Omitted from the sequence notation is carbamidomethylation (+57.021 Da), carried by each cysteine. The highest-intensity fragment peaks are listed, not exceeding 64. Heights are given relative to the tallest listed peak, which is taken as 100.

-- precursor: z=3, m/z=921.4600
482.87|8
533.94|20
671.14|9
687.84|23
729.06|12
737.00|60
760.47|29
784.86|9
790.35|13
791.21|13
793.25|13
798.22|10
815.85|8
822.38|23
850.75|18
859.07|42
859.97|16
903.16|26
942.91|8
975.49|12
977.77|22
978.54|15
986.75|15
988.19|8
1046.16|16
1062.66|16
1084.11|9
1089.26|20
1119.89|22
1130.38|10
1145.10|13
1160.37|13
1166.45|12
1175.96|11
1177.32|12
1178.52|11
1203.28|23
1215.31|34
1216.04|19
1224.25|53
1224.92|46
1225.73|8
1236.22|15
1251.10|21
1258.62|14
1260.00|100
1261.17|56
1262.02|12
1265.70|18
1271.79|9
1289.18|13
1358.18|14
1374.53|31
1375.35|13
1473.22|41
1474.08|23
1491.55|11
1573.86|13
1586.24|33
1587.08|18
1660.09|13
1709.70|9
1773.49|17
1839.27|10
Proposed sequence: M[+15.9949]IAGLEDISEGELVIGDTLM[+15.9949]NDVAPK (90%)
Modifications: oxidation on M1 and oxidation on M20; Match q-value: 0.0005; Taxon: Trichococcus patagoniensis; Measured neutral mass: 2761.358 Da; Residues the ladder does not order: M1-A3, G4-I8, S9-G11, E12-L13, I15-G16, D17-T18, M20-V23, P25-K26
Interpreted peaks: 1260.00 (b24(2+)), 737.00 (b14(2+)), 1224.25 (b23(2+)), 859.07 (b8), 1374.53 (b13), 903.16 (y8), 687.84 (b13(2+)), 822.38 (b16(2+)), 977.77 (b19-18(2+)), 1216.04 (y23(2+)), 859.97 (b8+i), 986.75 (b19(2+)), 1375.35 (b13+i), 790.35 (y7), 784.86 (b15-18(2+)), 815.85 (y15(2+))

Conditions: Source organism: Trichococcus patagoniensis. The sample: strain: DSM 18806T; material: cells; treatment: growth at 0 °C; extract: French press lysate, in-gel tryptic digest; fraction: gel slice c. The proteins had been digested by trypsin. The peptide ions were fragmented by CID; the mass spectrometer was LTQ Orbitrap. Fragment m/z values are accurate only to about 0.5.